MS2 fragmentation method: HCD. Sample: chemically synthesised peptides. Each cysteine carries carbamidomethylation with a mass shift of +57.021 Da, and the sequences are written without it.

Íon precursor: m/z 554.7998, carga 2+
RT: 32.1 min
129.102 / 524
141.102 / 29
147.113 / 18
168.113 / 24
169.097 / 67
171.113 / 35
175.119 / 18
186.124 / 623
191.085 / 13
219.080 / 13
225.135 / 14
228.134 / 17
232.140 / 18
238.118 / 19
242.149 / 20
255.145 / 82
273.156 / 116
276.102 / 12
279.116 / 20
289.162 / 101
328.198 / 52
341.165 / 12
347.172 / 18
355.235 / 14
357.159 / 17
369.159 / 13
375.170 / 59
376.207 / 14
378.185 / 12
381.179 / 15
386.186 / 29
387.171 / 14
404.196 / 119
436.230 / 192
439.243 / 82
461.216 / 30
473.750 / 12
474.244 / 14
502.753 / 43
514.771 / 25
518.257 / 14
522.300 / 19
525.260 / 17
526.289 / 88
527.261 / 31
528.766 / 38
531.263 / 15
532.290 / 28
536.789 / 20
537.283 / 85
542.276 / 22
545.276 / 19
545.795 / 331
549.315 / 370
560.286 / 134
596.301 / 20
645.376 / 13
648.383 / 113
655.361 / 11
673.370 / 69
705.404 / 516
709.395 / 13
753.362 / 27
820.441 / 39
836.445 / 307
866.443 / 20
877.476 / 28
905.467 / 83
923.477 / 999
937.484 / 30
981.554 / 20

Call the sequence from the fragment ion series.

Precursor: m/z 554.7998; charge: 2+; neutral mass: 1107.585 Da.

Series: y; read from: C-terminus; start: water plus a proton (19.018):
y1 175.119: +156.101 = R
y2 232.140: +57.021 = G
y3 289.162: +57.022 = G
y4 436.230: +147.068 = F
y5 549.315: +113.085 = L/I
y6 648.383: +99.068 = V
y7 705.404: +57.021 = G
y8 836.445: +131.041 = M
y9 923.477: +87.032 = S
Beyond the last y ion, up to the whole peptide (MH+): 185.12 = possibly G + K

b series | from N-terminus | start H+ (1.007):
b2 186.124: +185.117 = possibly G + K
b3 273.156: +87.032 = S
b4 404.196: +131.040 = M
b5 461.216: +57.020 = G
b6 560.286: +99.070 = V
b7 673.370: +113.084 = L/I
b8 820.441: +147.071 = F
Spacing between the final b ion and MH+ minus water: 270.14 = possibly N + R

So far the sequence reads [185.117]SMGVLFGGR, with masses in place of the unread parts. I and L are not distinguished.

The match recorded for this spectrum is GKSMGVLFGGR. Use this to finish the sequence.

185.117 Da is GK, whose residues add up to 185.116.
Peptide mass: 1107.586 Da (calculated).

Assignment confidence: 99%
Peak labels:
168.11 b2-H2O
169.10 b2-NH3
175.12 y1
186.12 b2
191.09 internal SM-CO
219.08 internal SM
232.14 y2
255.15 b3-H2O
273.16 b3
276.10 internal SMG
289.16 y3
347.17 internal KSM
375.17 internal SMGV
386.19 b4-H2O
387.17 b4-NH3
404.20 b4
436.23 y4
461.22 b5
526.29 y10++
532.29 y5-NH3
542.28 b6-H2O
545.80 precursor-H2O++
549.32 y5
560.29 b6
645.38 a7
648.38 y6
655.36 b7-H2O
673.37 b7
705.40 y7
820.44 b8
836.45 y8
905.47 y9-H2O
923.48 y9